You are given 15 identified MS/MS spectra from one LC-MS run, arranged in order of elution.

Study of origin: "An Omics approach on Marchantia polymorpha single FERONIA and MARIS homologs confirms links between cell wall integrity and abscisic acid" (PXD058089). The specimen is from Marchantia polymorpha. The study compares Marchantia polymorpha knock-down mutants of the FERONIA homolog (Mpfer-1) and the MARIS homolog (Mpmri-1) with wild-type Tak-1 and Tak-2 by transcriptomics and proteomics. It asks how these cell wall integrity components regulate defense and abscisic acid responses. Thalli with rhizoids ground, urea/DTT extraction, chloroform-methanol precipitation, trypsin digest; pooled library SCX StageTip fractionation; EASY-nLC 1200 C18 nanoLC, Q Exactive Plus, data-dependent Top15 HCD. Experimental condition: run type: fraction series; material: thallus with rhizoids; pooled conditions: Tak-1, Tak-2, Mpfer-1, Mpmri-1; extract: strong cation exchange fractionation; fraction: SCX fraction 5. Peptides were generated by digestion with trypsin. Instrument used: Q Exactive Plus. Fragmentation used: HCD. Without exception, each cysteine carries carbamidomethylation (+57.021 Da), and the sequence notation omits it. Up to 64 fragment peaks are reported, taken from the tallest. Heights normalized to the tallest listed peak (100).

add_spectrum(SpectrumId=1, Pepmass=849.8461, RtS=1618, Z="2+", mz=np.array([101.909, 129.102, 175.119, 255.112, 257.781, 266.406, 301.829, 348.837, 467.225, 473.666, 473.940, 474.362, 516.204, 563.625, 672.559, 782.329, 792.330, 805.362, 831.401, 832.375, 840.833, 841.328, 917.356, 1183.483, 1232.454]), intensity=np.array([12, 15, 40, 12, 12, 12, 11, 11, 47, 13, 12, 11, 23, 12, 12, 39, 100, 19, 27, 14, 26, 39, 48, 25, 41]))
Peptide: DREDTNADAEDYER
Estimated confidence: 0.90
Chemical formula: C66H99N21O32
Ion assignments: y13++ = 792.330; b8+ = 917.356; y3+ = 467.225; b11+ = 1232.454; y1+ = 175.119; precursor-NH3++ = 841.328; y6+ = 782.329; precursor-H2O++ = 840.833; y10+ = 1183.483; b4+ = 516.204

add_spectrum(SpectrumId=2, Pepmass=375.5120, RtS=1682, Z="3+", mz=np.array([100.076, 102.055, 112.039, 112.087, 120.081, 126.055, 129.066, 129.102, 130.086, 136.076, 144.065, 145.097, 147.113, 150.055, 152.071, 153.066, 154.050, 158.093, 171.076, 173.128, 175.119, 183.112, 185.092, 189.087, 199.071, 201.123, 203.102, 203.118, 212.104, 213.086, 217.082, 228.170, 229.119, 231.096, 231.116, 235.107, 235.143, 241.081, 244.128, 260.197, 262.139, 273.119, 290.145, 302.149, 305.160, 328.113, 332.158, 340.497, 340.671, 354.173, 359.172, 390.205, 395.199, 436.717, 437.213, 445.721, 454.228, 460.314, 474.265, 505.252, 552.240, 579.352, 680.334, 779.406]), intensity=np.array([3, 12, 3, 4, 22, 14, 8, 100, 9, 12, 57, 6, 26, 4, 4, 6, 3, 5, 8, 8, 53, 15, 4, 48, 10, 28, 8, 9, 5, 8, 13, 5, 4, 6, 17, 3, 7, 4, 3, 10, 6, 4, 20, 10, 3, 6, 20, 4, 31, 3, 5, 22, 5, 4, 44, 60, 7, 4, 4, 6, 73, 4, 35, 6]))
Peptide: DTEVKDFDR
Estimated confidence: 0.99
Chemical formula: C47H73N13O19
Ion assignments: y4+ = 552.240; y7-H2O++ = 445.721; y1+ = 175.119; a2+ = 189.087; y3+ = 437.213; y5+ = 680.334; y5++ = 340.671; int. EV-CO = 201.123; imm(F) = 120.081; y6++ = 390.205; y5-NH3++ = 332.158; y2+ = 290.145; b2+ = 217.082; imm(E) = 102.055; b2-H2O+ = 199.071; int. TE-CO = 203.102; int. TE-H2O = 213.086; y8++ = 505.252; b3-H2O+ = 328.113; y6+ = 779.406; int. TE = 231.096; y1-NH3+ = 158.093; int. VK = 228.170; y2-NH3+ = 273.119; int. EV = 229.119; imm(R-NH3) = 112.087; int. KD = 244.128

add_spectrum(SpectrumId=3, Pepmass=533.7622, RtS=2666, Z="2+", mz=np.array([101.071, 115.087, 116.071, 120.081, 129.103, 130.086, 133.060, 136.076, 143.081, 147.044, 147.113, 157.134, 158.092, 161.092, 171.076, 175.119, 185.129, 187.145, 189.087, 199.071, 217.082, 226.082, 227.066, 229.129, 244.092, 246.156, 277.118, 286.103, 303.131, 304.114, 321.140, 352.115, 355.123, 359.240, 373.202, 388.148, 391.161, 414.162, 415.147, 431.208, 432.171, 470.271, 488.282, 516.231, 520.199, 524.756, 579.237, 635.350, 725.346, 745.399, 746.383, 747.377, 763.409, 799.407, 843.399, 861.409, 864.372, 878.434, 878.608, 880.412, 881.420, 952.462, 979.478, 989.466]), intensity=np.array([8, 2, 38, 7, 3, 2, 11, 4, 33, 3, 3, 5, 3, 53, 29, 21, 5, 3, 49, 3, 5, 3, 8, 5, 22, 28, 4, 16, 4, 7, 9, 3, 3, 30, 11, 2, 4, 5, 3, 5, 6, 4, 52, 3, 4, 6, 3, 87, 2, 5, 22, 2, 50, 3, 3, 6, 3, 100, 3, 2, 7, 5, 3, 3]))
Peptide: STDQFEIAR
Estimated confidence: 0.99
Chemical formula: C45H71N13O17
Ion assignments: y7+ = 878.434; y5+ = 635.350; a2+ = 161.092; y4+ = 488.282; y6+ = 763.409; b2+ = 189.087; y3+ = 359.240; b2-H2O+ = 171.076; y2+ = 246.156; int. DQ = 244.092; y6-NH3+ = 746.383; y1+ = 175.119; b3-H2O+ = 286.103; y6-H2O++ = 373.202; imm(Q) = 101.071; imm(F) = 120.081; b3+ = 304.114; b4+ = 432.171; y7-NH3+ = 861.409; precursor-H2O++ = 524.756; y6-H2O+ = 745.399; int. IA-CO = 157.134; int. TD = 217.082; y7-NH3++ = 431.208; y2-NH3+ = 229.129; int. IA = 185.129; b4-H2O+ = 414.162; y4-H2O+ = 470.271; int. FE = 277.118; int. DQF = 391.161; int. DQFE = 520.199; b4-NH3+ = 415.147; b5+ = 579.237; int. TD-H2O = 199.071; y8+ = 979.478; y1-NH3+ = 158.092

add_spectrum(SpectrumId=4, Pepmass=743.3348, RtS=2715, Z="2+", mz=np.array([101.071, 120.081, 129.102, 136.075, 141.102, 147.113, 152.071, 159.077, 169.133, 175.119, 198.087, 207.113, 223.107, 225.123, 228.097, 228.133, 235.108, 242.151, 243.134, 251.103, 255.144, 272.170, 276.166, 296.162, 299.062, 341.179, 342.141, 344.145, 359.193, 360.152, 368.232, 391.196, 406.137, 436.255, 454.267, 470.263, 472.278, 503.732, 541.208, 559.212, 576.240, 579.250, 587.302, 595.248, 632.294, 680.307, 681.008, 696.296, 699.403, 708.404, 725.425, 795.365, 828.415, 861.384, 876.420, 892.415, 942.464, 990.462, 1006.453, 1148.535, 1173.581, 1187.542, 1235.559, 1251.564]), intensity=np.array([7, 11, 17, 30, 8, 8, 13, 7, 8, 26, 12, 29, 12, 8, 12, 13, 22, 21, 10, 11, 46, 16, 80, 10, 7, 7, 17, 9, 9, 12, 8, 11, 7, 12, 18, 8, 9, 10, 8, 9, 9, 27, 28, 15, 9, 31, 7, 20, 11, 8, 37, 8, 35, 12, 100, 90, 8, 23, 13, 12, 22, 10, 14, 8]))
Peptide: YASGTNPVTGM(ox)DTR
Estimated confidence: 0.99
Chemical formula: C60H96N18O24S
Ion assignments: y8+ = 892.415; y2+ = 276.166; y8-CH4SO+ = 828.415; imm(Y) = 136.075; a2+ = 207.113; y1+ = 175.119; b2+ = 235.108; y6+ = 696.296; y5+ = 595.248; y9+ = 1006.453; int. SGTN = 360.152; y3+ = 391.196; y9++ = 503.732; y6-CH4SO+ = 632.294; b6-H2O+ = 576.240; y12+ = 1251.564; y9-CH4SO+ = 942.464; y7+ = 795.365

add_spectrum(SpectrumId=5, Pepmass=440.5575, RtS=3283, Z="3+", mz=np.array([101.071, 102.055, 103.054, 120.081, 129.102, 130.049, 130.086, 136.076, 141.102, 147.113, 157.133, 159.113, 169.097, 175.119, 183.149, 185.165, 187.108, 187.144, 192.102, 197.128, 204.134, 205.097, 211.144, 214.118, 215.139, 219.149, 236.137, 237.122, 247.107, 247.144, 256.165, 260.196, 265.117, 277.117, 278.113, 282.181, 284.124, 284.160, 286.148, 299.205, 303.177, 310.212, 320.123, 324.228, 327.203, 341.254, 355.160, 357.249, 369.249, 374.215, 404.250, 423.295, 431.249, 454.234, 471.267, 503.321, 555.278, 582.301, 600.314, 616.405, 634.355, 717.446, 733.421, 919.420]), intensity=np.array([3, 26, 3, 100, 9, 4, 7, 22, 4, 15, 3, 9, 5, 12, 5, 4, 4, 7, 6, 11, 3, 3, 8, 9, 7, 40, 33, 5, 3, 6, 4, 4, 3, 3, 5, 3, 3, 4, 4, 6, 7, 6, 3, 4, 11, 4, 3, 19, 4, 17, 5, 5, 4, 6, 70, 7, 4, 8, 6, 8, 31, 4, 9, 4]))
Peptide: LTSVDGFEPAQR
Estimated confidence: 0.99
Chemical formula: C57H90N16O20
Ion assignments: imm(F) = 120.081; y4+ = 471.267; y4++ = 236.137; imm(E) = 102.055; y3+ = 374.215; y1+ = 175.119; b2-H2O+ = 197.128; int. SV-CO = 159.113; y5-H2O+ = 582.301; b2+ = 215.139; a2+ = 187.144; y2+ = 303.177; y5+ = 600.314; int. PA = 169.097; y8+ = 919.420; int. SV = 187.108; int. PA-CO = 141.102; b6-H2O+ = 555.278; y2-NH3+ = 286.148; b3-H2O+ = 284.160; int. GF = 205.097; int. DGF = 320.123; imm(Q) = 101.071; int. FE = 277.117

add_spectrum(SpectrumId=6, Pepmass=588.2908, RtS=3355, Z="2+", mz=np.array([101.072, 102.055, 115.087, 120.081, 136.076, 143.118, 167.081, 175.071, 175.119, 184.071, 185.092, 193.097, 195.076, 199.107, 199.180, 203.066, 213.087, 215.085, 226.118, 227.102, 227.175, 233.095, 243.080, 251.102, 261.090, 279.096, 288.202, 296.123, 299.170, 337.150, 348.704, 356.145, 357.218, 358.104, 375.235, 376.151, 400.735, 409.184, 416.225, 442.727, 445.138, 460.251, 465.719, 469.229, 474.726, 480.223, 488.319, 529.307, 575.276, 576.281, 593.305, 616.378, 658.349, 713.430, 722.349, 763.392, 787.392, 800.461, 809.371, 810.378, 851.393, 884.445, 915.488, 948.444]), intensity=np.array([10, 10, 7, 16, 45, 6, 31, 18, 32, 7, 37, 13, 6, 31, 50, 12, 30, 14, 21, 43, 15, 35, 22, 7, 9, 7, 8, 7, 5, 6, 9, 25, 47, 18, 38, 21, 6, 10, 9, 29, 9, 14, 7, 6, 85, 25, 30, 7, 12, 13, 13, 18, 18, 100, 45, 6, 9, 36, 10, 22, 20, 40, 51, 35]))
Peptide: EMDSPQLSIR
Estimated confidence: 0.99
Chemical formula: C48H82N14O18S
Ion assignments: y6+ = 713.430; y8+ = 915.488; y6++ = 357.218; y3+ = 375.235; y7+ = 800.461; a2+ = 233.095; y1+ = 175.119; y4+ = 488.319; b2-H2O+ = 243.080; y5+ = 616.378; b3-H2O+ = 358.104; imm(Q) = 101.072; a1+ = 102.055; b2+ = 261.090; y6-NH3++ = 348.704; b4-H2O+ = 445.138; y2+ = 288.202; y7++ = 400.735

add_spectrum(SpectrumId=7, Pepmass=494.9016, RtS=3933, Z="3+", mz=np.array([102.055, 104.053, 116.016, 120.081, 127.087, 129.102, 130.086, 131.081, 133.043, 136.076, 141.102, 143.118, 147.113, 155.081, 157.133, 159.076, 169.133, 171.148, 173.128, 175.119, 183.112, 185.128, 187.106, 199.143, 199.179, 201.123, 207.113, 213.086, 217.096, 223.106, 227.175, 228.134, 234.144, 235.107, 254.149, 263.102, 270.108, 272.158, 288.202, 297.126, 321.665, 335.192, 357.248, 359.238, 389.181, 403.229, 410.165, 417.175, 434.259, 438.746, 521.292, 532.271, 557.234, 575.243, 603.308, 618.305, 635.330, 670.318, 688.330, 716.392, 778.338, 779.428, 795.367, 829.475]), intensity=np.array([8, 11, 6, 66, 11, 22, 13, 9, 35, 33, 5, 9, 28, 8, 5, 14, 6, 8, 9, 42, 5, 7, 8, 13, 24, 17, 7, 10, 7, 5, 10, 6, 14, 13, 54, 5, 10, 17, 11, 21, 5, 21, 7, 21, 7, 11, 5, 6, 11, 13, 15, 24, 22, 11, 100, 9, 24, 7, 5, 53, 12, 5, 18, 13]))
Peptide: GPDFGTICNSVTSK
Estimated confidence: 0.99
Chemical formula: C62H99N17O23S
Ion assignments: imm(F) = 120.081; int. GTI-H2O = 254.149; imm(C(cam)) = 133.043; y1+ = 147.113; y6+ = 635.330; b6-H2O+ = 557.234; y1-H2O+ = 129.102; y3+ = 335.192; y7+ = 795.367; int. GTI = 272.158; y5+ = 521.292; y2+ = 234.144; y1-NH3+ = 130.086; y7-NH3+ = 778.338; a2+ = 127.087; y4+ = 434.259; b6+ = 575.243; b3+ = 270.108; y6-NH3+ = 618.305; b2+ = 155.081; y7-H2O++ = 389.181; b7-H2O+ = 670.318; b4+ = 417.175; b7+ = 688.330

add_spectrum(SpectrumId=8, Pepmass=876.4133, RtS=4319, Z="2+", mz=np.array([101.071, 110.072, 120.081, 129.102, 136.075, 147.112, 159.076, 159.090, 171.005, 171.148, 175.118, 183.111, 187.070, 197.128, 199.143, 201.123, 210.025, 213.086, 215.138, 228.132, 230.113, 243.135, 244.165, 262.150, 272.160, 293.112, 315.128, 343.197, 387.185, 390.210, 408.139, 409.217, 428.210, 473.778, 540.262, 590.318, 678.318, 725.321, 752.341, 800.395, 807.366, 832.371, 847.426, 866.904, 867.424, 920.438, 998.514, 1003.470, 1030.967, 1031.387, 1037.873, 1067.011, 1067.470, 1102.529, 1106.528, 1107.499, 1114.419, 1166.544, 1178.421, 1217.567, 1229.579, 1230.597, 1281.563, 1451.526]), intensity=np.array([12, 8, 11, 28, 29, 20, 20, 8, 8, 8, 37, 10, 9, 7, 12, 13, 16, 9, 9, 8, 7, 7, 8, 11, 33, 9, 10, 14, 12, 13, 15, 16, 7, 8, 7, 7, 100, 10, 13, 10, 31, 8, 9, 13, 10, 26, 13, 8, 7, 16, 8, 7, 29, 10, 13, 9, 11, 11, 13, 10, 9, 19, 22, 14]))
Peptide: SALAQDVM(ox)LEPGDAYR
Estimated confidence: 0.99
Chemical formula: C74H118N20O27S
Ion assignments: y6+ = 678.318; y1+ = 175.118; b3+ = 272.160; y7+ = 807.366; imm(Y) = 136.075; y9+ = 1067.470; y8+ = 920.438; y11+ = 1281.563; b2+ = 159.076; y3+ = 409.217; b4+ = 343.197; imm(Q) = 101.071; y10+ = 1166.544; precursor-H2O++ = 867.424; int. AQD = 315.128; y11-CH4SO+ = 1217.567; int. LE-CO = 215.138; int. DA = 187.070; a3+ = 244.165; b8+ = 832.371; int. LE = 243.135; int. LAQD = 428.210

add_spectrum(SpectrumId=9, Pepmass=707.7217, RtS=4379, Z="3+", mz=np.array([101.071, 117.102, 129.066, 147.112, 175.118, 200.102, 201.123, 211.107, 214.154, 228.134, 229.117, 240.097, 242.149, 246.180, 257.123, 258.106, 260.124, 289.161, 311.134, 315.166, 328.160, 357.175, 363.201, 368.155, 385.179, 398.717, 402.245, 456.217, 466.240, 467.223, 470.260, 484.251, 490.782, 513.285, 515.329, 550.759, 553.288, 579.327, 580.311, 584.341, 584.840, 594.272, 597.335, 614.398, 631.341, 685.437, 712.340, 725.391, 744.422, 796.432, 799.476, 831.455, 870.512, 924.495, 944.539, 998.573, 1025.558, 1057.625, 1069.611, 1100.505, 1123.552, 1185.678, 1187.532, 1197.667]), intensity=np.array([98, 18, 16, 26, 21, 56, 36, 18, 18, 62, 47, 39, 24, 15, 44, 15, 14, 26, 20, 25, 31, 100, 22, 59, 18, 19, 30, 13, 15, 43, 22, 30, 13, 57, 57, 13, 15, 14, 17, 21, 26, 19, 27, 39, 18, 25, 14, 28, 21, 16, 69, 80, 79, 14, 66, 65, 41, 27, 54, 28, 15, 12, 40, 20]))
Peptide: QQQVLQAQQAQANAVLLNR
Estimated confidence: 0.99
Chemical formula: C89H153N31O29
Ion assignments: a1+ = 101.071; y8+ = 870.512; y7+ = 799.476; y9+ = 998.573; int. QV = 228.134; b3-NH3+ = 368.155; y4+ = 515.329; int. QA = 200.102; y10+ = 1069.611; b2+ = 257.123; b4-NH3+ = 467.223; b2-NH3+ = 240.097; y5+ = 614.398; int. QAQ = 328.160; y3+ = 402.245; b4+ = 484.251; b6+ = 725.391; b5+ = 597.335; y2+ = 289.161; y6+ = 685.437; int. LQ = 242.149; y1+ = 175.118; y11+ = 1197.667; b3+ = 385.179; int. LQ-CO = 214.154; b5-NH3+ = 580.311; b7+ = 796.432; b4-H2O+ = 466.240; b8+ = 924.495; b5-H2O+ = 579.327; int. QAQQ = 456.217

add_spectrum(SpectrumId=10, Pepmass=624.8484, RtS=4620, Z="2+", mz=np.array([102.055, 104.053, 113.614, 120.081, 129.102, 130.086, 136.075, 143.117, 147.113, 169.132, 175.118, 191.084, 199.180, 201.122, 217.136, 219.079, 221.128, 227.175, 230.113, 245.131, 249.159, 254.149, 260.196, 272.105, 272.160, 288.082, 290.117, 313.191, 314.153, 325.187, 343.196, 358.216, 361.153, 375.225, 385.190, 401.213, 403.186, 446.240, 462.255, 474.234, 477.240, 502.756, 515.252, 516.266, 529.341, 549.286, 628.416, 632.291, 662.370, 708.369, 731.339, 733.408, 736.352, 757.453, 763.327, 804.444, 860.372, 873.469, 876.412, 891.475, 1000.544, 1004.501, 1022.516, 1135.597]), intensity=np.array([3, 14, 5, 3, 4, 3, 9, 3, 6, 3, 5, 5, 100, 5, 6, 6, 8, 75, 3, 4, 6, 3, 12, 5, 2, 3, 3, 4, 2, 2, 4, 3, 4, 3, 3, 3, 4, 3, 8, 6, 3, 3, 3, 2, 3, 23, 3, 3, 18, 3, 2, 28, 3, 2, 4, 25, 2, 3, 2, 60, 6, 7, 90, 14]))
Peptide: ILMSAALSSDLK
Estimated confidence: 0.99
Chemical formula: C54H97N13O18S
Ion assignments: a2+ = 199.180; y10+ = 1022.516; b2+ = 227.175; y9+ = 891.475; y7+ = 733.408; y8+ = 804.444; y5+ = 549.286; y6+ = 662.370; y11+ = 1135.597; imm(M) = 104.053; y2+ = 260.196; y4+ = 462.255; y10-H2O+ = 1004.501; int. LM-CO = 217.136; y1+ = 147.113; int. MS = 219.079; int. MSA-H2O = 272.105; int. MS-CO = 191.084; int. LS = 201.122; int. SAAL = 343.196; int. MSAA = 361.153; y1-H2O+ = 129.102; int. LM = 245.131; y3+ = 375.225; int. MSA = 290.117; y1-NH3+ = 130.086; b3+ = 358.216; int. SAA = 230.113; y9-H2O+ = 873.469; y10-H2O++ = 502.756; y9++ = 446.240; int. ALS-H2O = 254.149; int. ALS = 272.160

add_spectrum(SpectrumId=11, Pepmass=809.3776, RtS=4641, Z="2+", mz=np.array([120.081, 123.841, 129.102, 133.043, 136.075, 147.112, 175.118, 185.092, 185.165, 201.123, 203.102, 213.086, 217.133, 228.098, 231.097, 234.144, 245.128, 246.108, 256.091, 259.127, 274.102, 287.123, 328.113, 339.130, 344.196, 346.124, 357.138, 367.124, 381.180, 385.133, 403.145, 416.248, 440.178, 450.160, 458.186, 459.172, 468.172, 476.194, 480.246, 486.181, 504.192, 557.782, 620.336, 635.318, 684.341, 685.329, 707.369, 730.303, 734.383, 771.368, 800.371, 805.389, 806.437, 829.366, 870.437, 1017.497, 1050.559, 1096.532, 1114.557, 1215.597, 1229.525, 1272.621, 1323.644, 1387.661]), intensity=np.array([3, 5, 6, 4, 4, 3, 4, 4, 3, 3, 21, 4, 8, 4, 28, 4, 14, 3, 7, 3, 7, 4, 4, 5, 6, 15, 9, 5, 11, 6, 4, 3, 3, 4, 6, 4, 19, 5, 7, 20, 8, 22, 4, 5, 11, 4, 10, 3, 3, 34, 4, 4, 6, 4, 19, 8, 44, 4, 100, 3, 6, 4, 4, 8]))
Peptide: TEDGTPFVSGFVM(ox)SK
Estimated confidence: 0.99
Chemical formula: C71H108N16O25S
Ion assignments: y10+ = 1114.557; y10-CH4SO+ = 1050.559; y7+ = 771.368; b2+ = 231.097; y10++ = 557.782; a2+ = 203.102; b5-H2O+ = 486.181; y8+ = 870.437; b3+ = 346.124; int. PF = 245.128; y6+ = 684.341; y3+ = 381.180; y7-CH4SO+ = 707.369; y9+ = 1017.497; b5+ = 504.192; int. PF-CO = 217.133; y13+ = 1387.661; int. DGT = 274.102; int. DGT-H2O = 256.091; y4+ = 480.246; b4-H2O+ = 385.133; int. PFV = 344.196; y8-CH4SO+ = 806.437; y1-H2O+ = 129.102; int. PFVSGF = 635.318; precursor-H2O++ = 800.371; b4+ = 403.145; y2+ = 234.144; b2-H2O+ = 213.086; b8-H2O+ = 829.366; y12+ = 1272.621; y6-CH4SO+ = 620.336; b3-H2O+ = 328.113; y13-H2O++ = 685.329; b7-H2O+ = 730.303; y4-CH4SO+ = 416.248; y11+ = 1215.597; y1+ = 147.112; imm(F) = 120.081

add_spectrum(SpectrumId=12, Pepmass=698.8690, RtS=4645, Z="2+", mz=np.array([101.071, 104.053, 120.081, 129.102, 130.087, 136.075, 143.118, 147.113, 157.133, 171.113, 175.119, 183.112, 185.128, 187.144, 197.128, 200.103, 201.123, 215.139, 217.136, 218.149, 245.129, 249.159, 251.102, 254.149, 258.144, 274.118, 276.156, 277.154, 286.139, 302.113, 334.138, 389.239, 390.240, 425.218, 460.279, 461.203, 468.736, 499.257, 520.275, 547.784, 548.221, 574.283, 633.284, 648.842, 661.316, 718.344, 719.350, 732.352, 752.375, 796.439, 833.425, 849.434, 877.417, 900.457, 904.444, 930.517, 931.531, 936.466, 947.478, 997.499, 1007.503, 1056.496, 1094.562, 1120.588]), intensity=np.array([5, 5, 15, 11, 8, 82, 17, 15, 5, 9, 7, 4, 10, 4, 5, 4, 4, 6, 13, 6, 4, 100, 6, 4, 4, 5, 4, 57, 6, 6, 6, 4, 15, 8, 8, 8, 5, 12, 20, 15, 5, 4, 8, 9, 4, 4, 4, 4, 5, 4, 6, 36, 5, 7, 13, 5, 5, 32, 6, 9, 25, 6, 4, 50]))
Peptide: YILASPYEAIEK
Estimated confidence: 0.99
Chemical formula: C66H101N13O20
Ion assignments: a2+ = 249.159; imm(Y) = 136.075; b2+ = 277.154; y10+ = 1120.588; y7+ = 849.434; y8+ = 936.466; y9+ = 1007.503; y1+ = 147.113; b3+ = 390.240; y1-H2O+ = 129.102; int. LA = 185.128; int. PYEA = 461.203; y7++ = 425.218; y4+ = 460.279; y1-NH3+ = 130.087; y8++ = 468.736; int. LA-CO = 157.133; y6+ = 752.375; y3+ = 389.239; y2-H2O+ = 258.144; int. PYEAI = 574.283; y2+ = 276.156

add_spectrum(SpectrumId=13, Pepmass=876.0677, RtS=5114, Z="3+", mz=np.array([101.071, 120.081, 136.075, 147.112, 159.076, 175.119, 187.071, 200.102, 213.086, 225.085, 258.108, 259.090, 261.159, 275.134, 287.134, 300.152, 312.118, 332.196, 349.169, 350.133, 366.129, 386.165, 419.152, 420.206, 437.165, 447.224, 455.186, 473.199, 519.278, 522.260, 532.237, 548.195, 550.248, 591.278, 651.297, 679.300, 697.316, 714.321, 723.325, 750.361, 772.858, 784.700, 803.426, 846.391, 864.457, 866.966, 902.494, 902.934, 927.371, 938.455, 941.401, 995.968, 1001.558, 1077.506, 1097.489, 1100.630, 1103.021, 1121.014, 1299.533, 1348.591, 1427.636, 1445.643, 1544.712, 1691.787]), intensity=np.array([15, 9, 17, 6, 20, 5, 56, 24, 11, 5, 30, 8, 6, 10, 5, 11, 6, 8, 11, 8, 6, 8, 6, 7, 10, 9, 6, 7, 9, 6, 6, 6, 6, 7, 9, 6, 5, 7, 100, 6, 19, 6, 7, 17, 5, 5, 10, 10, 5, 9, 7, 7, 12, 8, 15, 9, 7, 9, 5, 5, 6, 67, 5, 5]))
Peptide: DAAQSYDAIFVPGGHGVCFDVASDK
Estimated confidence: 0.99
Chemical formula: C115H168N30O39S
Ion assignments: y14++ = 723.325; y14+ = 1445.643; b2+ = 187.071; b3+ = 258.108; int. AQ = 200.102; a2+ = 159.076; y15++ = 772.858; imm(Y) = 136.075; y16++ = 846.391; imm(Q) = 101.071; y10+ = 1097.489; y3+ = 349.169; int. DAI = 300.152; int. SYDA = 437.165; y17++ = 902.934; y21++ = 1121.014; imm(F) = 120.081; y5+ = 519.278; int. DAIF = 447.224; y18++ = 938.455; int. AIF = 332.196; b4+ = 386.165; int. YDA = 350.133; y20++ = 1077.506; y4+ = 420.206; y8+ = 941.401; y14-H2O++ = 714.321; y19++ = 995.968; b5+ = 473.199; y1+ = 147.112; y14-H2O+ = 1427.636; b5-H2O+ = 455.186; int. IF = 261.159; int. SYD = 366.129; int. AQS = 287.134; y15+ = 1544.712; y16+ = 1691.787; y13+ = 1348.591

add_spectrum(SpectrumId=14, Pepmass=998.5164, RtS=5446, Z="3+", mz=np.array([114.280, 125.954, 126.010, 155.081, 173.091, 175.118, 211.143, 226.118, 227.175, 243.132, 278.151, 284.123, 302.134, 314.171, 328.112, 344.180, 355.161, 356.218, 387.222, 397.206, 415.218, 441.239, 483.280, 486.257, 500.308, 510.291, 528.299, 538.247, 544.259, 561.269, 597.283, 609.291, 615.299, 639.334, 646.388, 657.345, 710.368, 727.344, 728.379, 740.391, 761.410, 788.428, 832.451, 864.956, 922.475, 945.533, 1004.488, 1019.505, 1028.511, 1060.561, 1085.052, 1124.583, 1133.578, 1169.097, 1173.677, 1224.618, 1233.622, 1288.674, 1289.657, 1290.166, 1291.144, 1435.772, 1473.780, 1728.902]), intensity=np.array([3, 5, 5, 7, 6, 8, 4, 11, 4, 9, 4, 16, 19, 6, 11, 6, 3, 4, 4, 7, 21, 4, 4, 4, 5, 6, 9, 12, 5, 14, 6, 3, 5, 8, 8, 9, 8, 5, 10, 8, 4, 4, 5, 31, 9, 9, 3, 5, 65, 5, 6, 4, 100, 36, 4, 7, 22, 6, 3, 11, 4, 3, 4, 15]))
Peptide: ATELLEAPLPDDPASGKDLDLADVTSLAR
Estimated confidence: 0.99
Chemical formula: C129H213N33O48
Ion assignments: y22++ = 1133.578; y20++ = 1028.511; y23++ = 1169.097; y17++ = 864.956; y24++ = 1233.622; b4+ = 415.218; b3+ = 302.134; b3-H2O+ = 284.123; y17+ = 1728.902; int. PLPDD = 538.247; y25++ = 1290.166; int. PDD = 328.112; b7+ = 728.379; y9+ = 945.533; b6+ = 657.345; b5+ = 528.299; y18++ = 922.475; int. EL = 243.132; b7-H2O+ = 710.368; y1+ = 175.118; y6+ = 646.388; b6-H2O+ = 639.334; b2-H2O+ = 155.081; y24-H2O++ = 1224.618; b4-H2O+ = 397.206; y12+ = 1288.674; b5-H2O+ = 510.291; b2+ = 173.091; y21++ = 1085.052; int. TEL = 344.180; int. LEA = 314.171; a5+ = 500.308; y8+ = 832.451; y10+ = 1060.561; y20-H2O++ = 1019.505; int. PL = 211.143; y22-H2O++ = 1124.583; int. ELL = 356.218; int. LL = 227.175; a4+ = 387.222; y7+ = 761.410; y14+ = 1473.780

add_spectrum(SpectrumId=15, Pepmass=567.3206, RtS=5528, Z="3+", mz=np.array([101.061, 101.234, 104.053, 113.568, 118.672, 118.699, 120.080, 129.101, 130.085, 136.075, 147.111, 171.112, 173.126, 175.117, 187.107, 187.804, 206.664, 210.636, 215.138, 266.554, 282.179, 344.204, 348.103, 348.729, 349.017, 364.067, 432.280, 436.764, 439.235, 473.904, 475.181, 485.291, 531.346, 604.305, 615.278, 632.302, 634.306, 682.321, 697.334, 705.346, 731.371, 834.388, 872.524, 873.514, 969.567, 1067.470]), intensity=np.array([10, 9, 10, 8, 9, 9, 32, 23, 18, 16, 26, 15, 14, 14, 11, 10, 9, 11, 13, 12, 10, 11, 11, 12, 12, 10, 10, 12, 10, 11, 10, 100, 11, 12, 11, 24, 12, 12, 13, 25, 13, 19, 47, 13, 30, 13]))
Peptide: VTNM(ox)GLVPPIMVALTK
Estimated confidence: 0.90
Chemical formula: C76H134N18O21S2
Ion assignments: y9++ = 485.291; y8+ = 872.524; y9+ = 969.567; y1+ = 147.111; b6+ = 632.302; y1-H2O+ = 129.101; y1-NH3+ = 130.085; int. GL = 171.112; a2+ = 173.126; b7+ = 731.371; int. LT = 215.138; a6+ = 604.305; y8++ = 436.764; b6-NH3+ = 615.278; y5+ = 531.346; y4+ = 432.280; int. PPIM = 439.235; imm(M) = 104.053